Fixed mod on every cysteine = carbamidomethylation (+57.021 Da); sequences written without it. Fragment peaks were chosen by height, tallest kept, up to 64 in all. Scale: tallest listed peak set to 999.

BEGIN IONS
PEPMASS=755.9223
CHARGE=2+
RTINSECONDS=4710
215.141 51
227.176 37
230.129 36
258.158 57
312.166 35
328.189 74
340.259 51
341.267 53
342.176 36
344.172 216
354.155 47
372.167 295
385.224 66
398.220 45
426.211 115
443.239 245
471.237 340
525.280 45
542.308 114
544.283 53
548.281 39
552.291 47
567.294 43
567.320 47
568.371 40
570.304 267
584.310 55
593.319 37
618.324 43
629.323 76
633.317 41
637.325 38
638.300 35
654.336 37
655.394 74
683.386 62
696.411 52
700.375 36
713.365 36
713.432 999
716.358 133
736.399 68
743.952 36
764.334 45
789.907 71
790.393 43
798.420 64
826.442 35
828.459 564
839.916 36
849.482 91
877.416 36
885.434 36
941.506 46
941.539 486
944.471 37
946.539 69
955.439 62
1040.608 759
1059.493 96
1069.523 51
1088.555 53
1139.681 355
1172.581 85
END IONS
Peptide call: GGAWVVIDPTINLR
Chance of being right: 0.90
Molecular formula: C69H111N19O19
Explained intensity: 69%
Backbone bonds with an ion: 5 of 13
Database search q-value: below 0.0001
Measured neutral mass: 1509.830 Da
Residues the ladder does not order: G1-W4, P9-R14
Fragment assignments: 713.43 = y6, 1040.61 = y9, 828.46 = y7, 941.54 = y8, 1139.68 = y10, 471.24 = b5, 372.17 = b4, 570.30 = b6, 443.24 = a5, 344.17 = a4, 542.31 = a6, 655.39 = a7, 328.19 = int VID, 385.22 = y3-NH3, 798.42 = b8, 683.39 = b7, 696.41 = y6-NH3, 215.14 = int TI, 552.29 = b6-H2O, 354.16 = b4-H2O

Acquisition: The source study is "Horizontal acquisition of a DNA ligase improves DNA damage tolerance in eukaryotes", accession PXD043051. Sample origin: Adineta vaga. Sample conditions: material: whole animal soluble protein extract. Protease: trypsin. Mass spectrometer: timsTOF Pro.